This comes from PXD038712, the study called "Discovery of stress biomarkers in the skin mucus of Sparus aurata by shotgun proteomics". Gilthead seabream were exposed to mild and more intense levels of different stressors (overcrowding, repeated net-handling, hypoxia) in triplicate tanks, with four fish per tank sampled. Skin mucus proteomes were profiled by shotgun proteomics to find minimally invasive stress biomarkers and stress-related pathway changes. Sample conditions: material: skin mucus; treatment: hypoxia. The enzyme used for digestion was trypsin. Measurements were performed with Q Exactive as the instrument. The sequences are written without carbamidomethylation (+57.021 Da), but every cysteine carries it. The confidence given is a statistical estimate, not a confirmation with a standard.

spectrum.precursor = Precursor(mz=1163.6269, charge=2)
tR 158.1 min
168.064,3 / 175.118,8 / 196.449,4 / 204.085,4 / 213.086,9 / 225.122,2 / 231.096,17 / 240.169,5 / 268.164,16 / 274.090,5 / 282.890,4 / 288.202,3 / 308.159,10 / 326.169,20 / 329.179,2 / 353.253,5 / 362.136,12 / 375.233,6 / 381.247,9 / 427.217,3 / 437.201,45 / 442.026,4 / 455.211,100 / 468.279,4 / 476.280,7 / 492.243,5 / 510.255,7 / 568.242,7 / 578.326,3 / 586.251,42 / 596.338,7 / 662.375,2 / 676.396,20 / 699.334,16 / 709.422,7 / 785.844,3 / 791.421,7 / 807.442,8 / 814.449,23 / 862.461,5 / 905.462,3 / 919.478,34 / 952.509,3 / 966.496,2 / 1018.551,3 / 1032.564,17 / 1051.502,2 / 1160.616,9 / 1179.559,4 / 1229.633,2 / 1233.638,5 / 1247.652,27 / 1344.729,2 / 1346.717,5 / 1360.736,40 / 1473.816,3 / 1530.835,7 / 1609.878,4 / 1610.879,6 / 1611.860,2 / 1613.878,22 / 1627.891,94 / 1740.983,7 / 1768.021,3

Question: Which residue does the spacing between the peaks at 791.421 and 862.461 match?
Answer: The peaks are 71.040 apart, matching alanine (A) with residue mass 71.037.

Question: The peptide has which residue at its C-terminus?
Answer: Arginine (R)

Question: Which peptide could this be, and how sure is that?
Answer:
* [Gln->pyro-Glu]-QLTEMLPGILSQLGADSLTSLR	fairly confident

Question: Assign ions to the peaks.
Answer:
ion	m/z
y1+	175.118
internal TE-H2O	213.086
b2+	225.122
internal TE	231.096
internal LPG	268.164
y2+	288.202
b3-H2O+	308.159
b3+	326.169
internal LSQ	329.179
internal TEM	362.136
y3+	375.233
internal LPGI	381.247
a4+	427.217
b4-H2O+	437.201
b4+	455.211
internal PGILS	468.279
y4+	476.280
b5-H2O+	568.242
b5+	586.251
internal PGILSQ	596.338
y6+	676.396
b6+	699.334
y7+	791.421
y16++	814.449
y8+	862.461
y9+	919.478
b9+	966.496
y10+	1032.564
y11+	1160.616
y12-H2O+	1229.633
y12+	1247.652
y13+	1360.736
y14+	1473.816
y15+	1530.835
y16-H2O+	1609.878
y16-NH3+	1610.879
y16+	1627.891
y17+	1740.983

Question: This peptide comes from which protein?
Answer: Transcription factor BTF3 (LOC115571890, A0A671VBH4), residues 105 to 126.

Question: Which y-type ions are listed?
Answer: y1, y2, y3, y4, y6, y7, y8, y9, y10, y11, y12, y13, y14, y15, y16 and y17.

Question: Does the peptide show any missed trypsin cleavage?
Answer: No.

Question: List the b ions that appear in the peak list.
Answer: b2, b3, b4, b5, b6 and b9.